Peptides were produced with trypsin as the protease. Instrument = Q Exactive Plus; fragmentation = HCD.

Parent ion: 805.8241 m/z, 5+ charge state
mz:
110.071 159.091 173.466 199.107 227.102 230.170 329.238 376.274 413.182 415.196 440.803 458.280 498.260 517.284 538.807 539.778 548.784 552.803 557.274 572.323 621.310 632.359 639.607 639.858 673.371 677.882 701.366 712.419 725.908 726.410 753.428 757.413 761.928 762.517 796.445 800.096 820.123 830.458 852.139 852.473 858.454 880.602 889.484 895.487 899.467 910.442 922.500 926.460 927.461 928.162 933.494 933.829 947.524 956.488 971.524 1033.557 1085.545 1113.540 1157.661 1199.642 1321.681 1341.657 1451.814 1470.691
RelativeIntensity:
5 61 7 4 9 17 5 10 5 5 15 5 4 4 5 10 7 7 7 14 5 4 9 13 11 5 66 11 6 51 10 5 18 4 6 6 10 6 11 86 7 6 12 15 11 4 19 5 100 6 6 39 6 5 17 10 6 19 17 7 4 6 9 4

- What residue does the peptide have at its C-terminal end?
  K = lysine.

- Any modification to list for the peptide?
  Yes, this peptide has a TMT 6/10/11-plex tag on the N-terminus, a TMT 6/10/11-plex tag on K15, a TMT 6/10/11-plex tag on K26 and a TMT 6/10/11-plex tag on K27.

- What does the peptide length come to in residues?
  The peptide has 27 residues.

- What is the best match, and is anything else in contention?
  [TMT6plex]-VENEPEWLDEPAEGK[TMT6plex]PSHAPTEEDFK[TMT6plex]K[TMT6plex]
Probability: 99%

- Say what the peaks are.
  927.461 b6, 852.473 y17³⁺, 701.366 b4, 159.091 imm. W, 726.410 y8²⁺, 933.829 y19³⁺, 922.500 y12²⁺, 1113.540 b7, 761.928 y9²⁺, 971.524 y20³⁺, 230.170 tag ion, 440.803 y3²⁺, 895.487 y18³⁺, 572.323 b3, 673.371 a4, 899.467 a6, 712.419 int. PAEGK[TMT6plex], 753.428 y14³⁺, 1033.557 y21³⁺, 376.274 y1, 820.123 y16³⁺, 227.102 int. EP, 1451.814 y8, 796.445 y15³⁺, 880.602 y3, 1085.545 a7, 830.458 y10²⁺, 1341.657 b9, 413.182 int. PEW, 458.280 b2, 329.238 b1, 110.071 imm. H, 677.882 y7²⁺, 415.196 int. WLD, 910.442 b6-NH3, 1470.691 b10, 199.107 int. PT
Probable second peptide in the scan: [TMT6plex]-AYPAPEHTYPIAEEELK[TMT6plex], charge 3, m/z 806.10; its peaks: 632.359 b4, 858.454 b6, 947.524 y6, 1157.661 y8